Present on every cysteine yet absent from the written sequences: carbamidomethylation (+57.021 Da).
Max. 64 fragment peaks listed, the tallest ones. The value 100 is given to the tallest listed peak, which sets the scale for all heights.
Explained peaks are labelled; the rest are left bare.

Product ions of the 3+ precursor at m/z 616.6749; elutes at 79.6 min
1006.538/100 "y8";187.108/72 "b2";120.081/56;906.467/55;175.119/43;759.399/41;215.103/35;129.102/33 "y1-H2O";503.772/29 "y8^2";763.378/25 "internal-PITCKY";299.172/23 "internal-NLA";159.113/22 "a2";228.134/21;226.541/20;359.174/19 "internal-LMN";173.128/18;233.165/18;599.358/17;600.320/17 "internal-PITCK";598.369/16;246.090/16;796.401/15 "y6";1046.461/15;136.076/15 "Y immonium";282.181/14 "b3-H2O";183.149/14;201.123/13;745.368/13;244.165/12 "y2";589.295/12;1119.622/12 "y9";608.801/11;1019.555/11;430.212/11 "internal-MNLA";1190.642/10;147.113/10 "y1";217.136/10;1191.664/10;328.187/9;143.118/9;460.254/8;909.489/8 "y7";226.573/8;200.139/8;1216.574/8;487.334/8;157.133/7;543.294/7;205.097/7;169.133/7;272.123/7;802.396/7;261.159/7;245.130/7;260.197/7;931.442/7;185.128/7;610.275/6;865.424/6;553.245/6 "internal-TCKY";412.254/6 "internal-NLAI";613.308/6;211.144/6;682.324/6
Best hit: VSLMNLAIPITCKYPK (confidence 0.99)
Theoretical neutral mass: 1847.0049 Da
Backbone bonds with an ion: 7 of 15
Source protein: Carbohydrate ABC transporter substrate-binding protein, CUT1 family (Ferpe_1016, H9UC82)
Protein's organism: Fervidobacterium pennivorans
Precursor neutral mass: 1847.003 Da
Order taken from the database: V1-S2, L3-A7, T11-Y14
Probable co-eluting peptide: DVIFGIEGVER/2 at m/z 617.33, with y1 175.119, b2 215.103, b3 328.187, y4 460.254, y5 589.295, y7 759.399, y8 906.467, y9 1019.555

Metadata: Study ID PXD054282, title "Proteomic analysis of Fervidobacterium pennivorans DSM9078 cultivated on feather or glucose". Species sampled: Fervidobacterium pennivorans DSM 9078. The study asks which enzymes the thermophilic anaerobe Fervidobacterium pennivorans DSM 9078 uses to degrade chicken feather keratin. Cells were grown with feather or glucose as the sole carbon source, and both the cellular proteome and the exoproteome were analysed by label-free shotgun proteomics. Sample details: strain: DSM 9078; genome: CP003260. Proteolysis: trypsin. Instrument = Orbitrap Exploris 480.